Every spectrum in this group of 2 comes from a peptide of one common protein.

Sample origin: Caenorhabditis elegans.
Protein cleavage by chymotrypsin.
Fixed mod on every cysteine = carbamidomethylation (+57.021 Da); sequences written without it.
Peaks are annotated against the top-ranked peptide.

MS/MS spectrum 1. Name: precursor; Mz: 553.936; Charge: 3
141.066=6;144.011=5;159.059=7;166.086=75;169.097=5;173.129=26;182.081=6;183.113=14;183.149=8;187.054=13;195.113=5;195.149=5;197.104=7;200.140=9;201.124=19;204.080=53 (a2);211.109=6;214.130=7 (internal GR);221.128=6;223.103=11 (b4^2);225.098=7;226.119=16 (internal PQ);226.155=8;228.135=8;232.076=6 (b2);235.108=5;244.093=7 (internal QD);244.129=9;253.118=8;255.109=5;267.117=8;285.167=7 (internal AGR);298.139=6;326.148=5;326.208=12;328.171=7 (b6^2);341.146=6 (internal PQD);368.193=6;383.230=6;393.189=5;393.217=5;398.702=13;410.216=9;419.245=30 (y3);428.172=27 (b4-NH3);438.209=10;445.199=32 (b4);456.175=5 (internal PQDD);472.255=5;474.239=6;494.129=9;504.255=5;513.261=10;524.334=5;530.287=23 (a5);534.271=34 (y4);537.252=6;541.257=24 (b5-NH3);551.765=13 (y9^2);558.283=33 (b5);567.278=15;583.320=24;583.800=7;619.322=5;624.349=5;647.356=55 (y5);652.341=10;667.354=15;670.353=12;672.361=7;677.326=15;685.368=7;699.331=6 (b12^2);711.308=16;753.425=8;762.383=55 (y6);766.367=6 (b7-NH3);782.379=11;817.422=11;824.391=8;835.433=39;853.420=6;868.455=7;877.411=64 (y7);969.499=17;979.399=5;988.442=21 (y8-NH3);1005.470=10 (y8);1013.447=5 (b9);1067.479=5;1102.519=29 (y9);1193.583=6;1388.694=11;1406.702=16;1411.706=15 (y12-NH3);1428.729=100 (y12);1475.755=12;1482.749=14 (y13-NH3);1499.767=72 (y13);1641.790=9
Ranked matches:
#1 CAGRIPQDDLDRLM	99%

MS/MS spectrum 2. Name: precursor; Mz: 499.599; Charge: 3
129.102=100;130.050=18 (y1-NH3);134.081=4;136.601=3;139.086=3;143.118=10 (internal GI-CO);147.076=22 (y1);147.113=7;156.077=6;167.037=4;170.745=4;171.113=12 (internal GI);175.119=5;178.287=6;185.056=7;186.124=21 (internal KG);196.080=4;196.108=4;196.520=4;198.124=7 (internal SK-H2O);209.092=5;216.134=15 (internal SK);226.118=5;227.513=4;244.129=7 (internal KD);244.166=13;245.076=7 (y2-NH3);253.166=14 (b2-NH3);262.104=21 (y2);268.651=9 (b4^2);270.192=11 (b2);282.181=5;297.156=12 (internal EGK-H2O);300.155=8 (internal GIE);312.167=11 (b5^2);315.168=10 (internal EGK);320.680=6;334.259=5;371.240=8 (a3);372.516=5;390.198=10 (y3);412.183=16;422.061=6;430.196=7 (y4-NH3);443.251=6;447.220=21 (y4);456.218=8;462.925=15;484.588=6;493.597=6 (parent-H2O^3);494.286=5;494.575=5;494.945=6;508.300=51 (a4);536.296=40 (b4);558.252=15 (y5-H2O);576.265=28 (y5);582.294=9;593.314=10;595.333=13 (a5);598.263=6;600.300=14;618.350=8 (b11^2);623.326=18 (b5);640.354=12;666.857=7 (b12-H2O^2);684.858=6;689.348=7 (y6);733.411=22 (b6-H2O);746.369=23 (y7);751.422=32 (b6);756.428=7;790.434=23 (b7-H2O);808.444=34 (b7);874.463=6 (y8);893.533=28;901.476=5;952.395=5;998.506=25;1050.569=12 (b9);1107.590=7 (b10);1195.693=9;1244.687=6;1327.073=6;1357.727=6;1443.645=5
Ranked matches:
#1 IREHSKGIEGKDQ	99%

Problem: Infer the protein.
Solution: T-complex protein 1 subunit eta (cct-7, Q9TZS5).

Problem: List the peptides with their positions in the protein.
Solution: CAGRIPQDDLDRLM (308-321), IREHSKGIEGKDQ (418-430).

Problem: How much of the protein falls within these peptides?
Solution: 27 of 535 residues; coverage 5%.